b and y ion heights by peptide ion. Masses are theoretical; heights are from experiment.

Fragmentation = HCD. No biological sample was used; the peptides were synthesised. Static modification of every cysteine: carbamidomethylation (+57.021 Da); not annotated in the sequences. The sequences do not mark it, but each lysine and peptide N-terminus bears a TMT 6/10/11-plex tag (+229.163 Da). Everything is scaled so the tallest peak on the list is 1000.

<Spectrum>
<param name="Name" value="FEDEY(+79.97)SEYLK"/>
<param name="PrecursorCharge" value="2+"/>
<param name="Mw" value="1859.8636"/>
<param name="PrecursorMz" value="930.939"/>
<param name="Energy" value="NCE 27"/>
<mass>376.276 377.239 489.360 506.281 621.308 652.423 750.351 868.498 993.380 1111.527 1209.455 1240.570 1355.597 1372.518 1484.640</mass>
<int>960 310 310 470 1000 310 210 120 100 90 180 280 140 130 50</int>
<ion>"y1" "b1" "y2" "b2" "b3" "y3" "b4" "y5" "b5" "y6" "b7" "y7" "y8" "b8" "y9"</ion>
</Spectrum>

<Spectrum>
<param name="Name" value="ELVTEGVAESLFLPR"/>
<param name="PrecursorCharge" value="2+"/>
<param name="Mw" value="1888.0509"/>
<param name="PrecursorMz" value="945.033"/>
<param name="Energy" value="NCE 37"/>
<mass>175.119 272.172 359.213 385.256 472.297 532.324 571.365 645.408 672.413 732.440 801.456 858.477 861.483 932.520 957.545 1028.583 1031.588 1088.610 1157.625 1217.652 1244.657 1318.700 1357.741 1417.769 1530.853</mass>
<int>100 350 1000 100 810 70 490 40 150 220 150 170 30 100 170 60 30 200 50 80 40 180 10 70 40</int>
<ion>"y1" "y2" "b1" "y3" "b2" "y4" "b3" "y5" "b4" "y6" "b5" "b6" "y7" "y8" "b7" "b8" "y9" "y10" "b9" "y11" "b10" "y12" "b11" "y13" "y14"</ion>
</Spectrum>

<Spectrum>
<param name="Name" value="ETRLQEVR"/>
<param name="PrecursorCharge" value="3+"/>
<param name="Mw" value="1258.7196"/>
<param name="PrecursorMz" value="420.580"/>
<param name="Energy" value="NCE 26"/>
<mass>175.119 274.187 308.684 359.213 365.226 403.230 429.256 451.264 460.260 493.777 531.289 543.311 644.373</mass>
<int>227 614 114 250 23 91 68 500 23 1000 114 182 68</int>
<ion>"y1" "y2" "b3^2" "b1" "b4^2" "y3" "b5^2" "y7^2" "b2" "b6^2" "y4" "b7^2" "y5"</ion>
</Spectrum>

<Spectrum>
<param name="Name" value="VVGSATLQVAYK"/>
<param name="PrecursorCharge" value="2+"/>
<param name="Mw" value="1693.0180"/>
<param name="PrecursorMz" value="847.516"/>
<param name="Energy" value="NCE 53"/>
<mass>329.239 376.276 428.307 485.328 539.339 572.361 610.376 643.398 709.445 744.445 857.529 985.588</mass>
<int>1000 210 330 270 80 350 40 220 20 160 20 20</int>
<ion>"b1" "y1" "b2" "b3" "y2" "b4" "y3" "b5" "y4" "b6" "b7" "b8"</ion>
</Spectrum>